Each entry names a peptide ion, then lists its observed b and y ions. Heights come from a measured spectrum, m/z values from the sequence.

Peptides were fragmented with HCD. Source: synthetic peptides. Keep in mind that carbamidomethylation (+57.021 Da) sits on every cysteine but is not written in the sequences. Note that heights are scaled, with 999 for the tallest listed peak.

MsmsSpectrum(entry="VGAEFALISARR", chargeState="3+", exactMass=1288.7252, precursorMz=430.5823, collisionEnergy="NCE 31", ms2=[(157.10, 100, "b2"), (175.12, 200, "y1"), (228.13, 20, "b3"), (301.69, 10, "y5^2+"), (467.29, 240, "y8^2+"), (489.29, 50, "y4"), (531.81, 130, "y9^2+"), (567.32, 230, "y10^2+"), (595.84, 999, "y11^2+"), (602.37, 30, "y5"), (715.46, 20, "y6"), (786.49, 20, "y7")])

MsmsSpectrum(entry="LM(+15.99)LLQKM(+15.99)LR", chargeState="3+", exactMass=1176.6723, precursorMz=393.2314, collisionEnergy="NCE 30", ms2=[(175.12, 300, "y1"), (261.13, 789, "b2"), (288.20, 120, "y2"), (346.20, 240, "y5^2+"), (372.23, 410, "b6^2+"), (374.21, 420, "b3"), (402.74, 869, "y6^2+"), (459.28, 839, "y7^2+"), (487.29, 130, "b4"), (532.80, 480, "y8^2+"), (563.33, 480, "y4"), (691.39, 999, "y5"), (804.48, 659, "y6"), (917.56, 90, "y7")])

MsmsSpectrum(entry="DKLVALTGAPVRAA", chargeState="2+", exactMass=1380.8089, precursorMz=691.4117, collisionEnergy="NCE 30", ms2=[(244.13, 290, "b2"), (317.19, 30, "y3"), (357.21, 310, "b3"), (456.28, 290, "b4"), (513.31, 230, "y5"), (527.32, 170, "b5"), (584.35, 110, "y6"), (611.37, 20, "b12^2+"), (633.90, 40, "y13^2+"), (640.40, 200, "b6"), (641.37, 539, "y7"), (741.45, 90, "b7"), (742.42, 729, "y8"), (798.47, 30, "b8"), (855.50, 509, "y9"), (869.51, 50, "b9"), (926.54, 999, "y10"), (1025.61, 519, "y11"), (1138.69, 220, "y12")])

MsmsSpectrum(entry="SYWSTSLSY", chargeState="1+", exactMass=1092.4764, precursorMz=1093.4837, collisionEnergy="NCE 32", ms2=[(182.08, 110, "y1"), (251.10, 839, "b2"), (269.11, 529, "y2"), (382.20, 100, "y3"), (437.18, 999, "b3"), (469.23, 40, "y4"), (524.21, 679, "b4"), (625.26, 100, "b5"), (657.31, 60, "y6"), (712.29, 140, "b6"), (825.38, 130, "b7"), (843.39, 60, "y7"), (912.41, 70, "b8")])

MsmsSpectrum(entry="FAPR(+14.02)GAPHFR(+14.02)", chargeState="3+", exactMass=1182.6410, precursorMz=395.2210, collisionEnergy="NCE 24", ms2=[(189.13, 20, "y1"), (219.11, 70, "b2"), (237.13, 20, "y3^2+"), (285.66, 80, "y4^2+"), (307.67, 20, "b6^2+"), (336.20, 70, "y2"), (356.20, 10, "b7^2+"), (424.73, 20, "b8^2+"), (473.26, 60, "y3"), (483.28, 999, "y8^2+"), (518.79, 320, "y9^2+"), (543.30, 10, "b5"), (570.31, 50, "y4"), (614.34, 70, "b6"), (698.37, 20, "y6")])

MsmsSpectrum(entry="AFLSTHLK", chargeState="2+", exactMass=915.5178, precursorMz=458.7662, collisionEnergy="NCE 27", ms2=[(147.11, 40, "y1"), (219.11, 430, "b2"), (260.20, 40, "y2"), (332.20, 40, "b3"), (349.71, 100, "y6^2+"), (397.26, 60, "y3"), (423.25, 130, "y7^2+"), (498.30, 100, "y4"), (585.34, 659, "y5"), (698.42, 999, "y6"), (770.42, 10, "b7"), (845.49, 60, "y7")])

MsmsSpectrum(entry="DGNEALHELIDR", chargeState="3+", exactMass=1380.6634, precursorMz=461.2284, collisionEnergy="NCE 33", ms2=[(173.06, 190, "b2"), (175.12, 460, "y1"), (287.10, 60, "b3"), (290.15, 180, "y2"), (391.71, 999, "y6^2+"), (403.23, 330, "y3"), (448.25, 290, "y7^2+"), (483.77, 200, "y8^2+"), (516.31, 450, "y4"), (548.29, 130, "y9^2+"), (605.31, 80, "y10^2+"), (633.83, 50, "y11^2+"), (645.36, 769, "y5"), (782.42, 480, "y6"), (895.50, 160, "y7"), (966.54, 70, "y8")])

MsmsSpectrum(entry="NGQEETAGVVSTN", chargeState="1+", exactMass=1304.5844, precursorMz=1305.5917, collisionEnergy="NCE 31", ms2=[(300.13, 679, "b3"), (429.17, 400, "b4"), (659.26, 300, "b6"), (730.30, 430, "b7"), (787.32, 909, "b8"), (886.39, 999, "b9")])